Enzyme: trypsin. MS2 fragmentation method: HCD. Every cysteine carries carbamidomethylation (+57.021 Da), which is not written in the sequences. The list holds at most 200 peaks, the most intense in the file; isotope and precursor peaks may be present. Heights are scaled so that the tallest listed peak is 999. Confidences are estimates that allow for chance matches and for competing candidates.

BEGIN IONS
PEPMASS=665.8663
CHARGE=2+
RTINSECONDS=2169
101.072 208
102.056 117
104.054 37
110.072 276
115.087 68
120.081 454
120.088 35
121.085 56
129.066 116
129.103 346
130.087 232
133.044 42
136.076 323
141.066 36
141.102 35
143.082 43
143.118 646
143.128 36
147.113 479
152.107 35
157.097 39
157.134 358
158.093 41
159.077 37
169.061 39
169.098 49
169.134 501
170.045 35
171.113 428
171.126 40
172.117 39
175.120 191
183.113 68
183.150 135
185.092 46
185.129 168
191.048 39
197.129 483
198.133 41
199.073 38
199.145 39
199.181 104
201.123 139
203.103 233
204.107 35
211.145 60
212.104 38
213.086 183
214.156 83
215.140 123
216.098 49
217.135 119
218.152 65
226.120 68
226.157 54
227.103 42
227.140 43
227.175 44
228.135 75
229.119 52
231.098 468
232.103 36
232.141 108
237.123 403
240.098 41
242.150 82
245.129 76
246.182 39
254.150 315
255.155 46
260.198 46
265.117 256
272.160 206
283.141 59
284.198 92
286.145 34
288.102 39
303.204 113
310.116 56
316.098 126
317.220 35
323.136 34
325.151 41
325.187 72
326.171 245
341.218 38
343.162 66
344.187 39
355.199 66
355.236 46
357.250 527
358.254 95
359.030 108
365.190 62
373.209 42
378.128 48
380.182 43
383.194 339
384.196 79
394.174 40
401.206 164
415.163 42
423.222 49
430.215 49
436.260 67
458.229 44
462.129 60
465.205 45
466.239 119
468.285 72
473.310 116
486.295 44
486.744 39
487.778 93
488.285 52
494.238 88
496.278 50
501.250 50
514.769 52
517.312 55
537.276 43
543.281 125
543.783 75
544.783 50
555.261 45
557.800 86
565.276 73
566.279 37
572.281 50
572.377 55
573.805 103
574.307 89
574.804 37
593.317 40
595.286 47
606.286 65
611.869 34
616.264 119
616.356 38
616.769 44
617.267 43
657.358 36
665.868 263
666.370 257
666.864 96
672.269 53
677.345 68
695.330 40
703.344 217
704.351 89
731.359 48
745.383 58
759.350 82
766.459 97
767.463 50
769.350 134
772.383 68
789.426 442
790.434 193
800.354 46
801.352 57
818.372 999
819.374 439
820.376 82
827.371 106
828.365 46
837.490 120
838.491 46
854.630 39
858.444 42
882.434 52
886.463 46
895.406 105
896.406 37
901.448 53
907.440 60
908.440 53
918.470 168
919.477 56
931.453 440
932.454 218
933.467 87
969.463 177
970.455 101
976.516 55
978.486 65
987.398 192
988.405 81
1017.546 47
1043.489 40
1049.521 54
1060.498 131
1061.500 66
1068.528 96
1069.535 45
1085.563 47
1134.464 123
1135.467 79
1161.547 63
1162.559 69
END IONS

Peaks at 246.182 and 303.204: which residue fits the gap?
Peak-to-peak difference 57.022; matches glycine (G), residue mass 57.021.

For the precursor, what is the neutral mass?
1329.718 Da, which is the difference m/z − 1.00728 multiplied by 2.

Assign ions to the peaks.
m/z 147.113: y1
m/z 157.134: a2
m/z 129.103: y1-H2O
m/z 110.072: Imm-H
m/z 665.868: precursor^2+
m/z 666.370: precursor^2+ 13C
m/z 130.087: y1-NH3
m/z 185.129: b2
m/z 543.281: b12^2+
m/z 837.490: y9
m/z 466.239: a5
m/z 473.310: y5
m/z 303.204: y3
m/z 573.805: y12^2+
m/z 766.459: y8
m/z 487.778: y10^2+
m/z 574.307: y12^2+ 13C
m/z 494.238: b5
m/z 214.156: a3
m/z 759.350: b8
m/z 242.150: b3
m/z 543.783: b12^2+ 13C
m/z 565.276: b6
m/z 572.377: y6
m/z 514.769: b11^2+
m/z 767.463: y8 13C
m/z 731.359: a8
m/z 838.491: y9 13C
m/z 458.229: b10^2+
m/z 537.276: a6
m/z 380.182: b8^2+
m/z 246.182: y2
m/z 566.279: b6 13C
m/z 574.804: y12^2+ 13C2
m/z 657.358: precursor-NH3^2+

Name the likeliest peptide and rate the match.
AIGDHAGHVGLGVK (confidence 0.99)

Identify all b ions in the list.
b2, b3, b5, b6, b8, b10, b11 and b12.

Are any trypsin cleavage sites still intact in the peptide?
Missed cleavages: none.

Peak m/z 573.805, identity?
The identity of the m/z 573.805 peak is y12^2+: the last 12 residues (GDHAGHVGLGVK), charge 2+.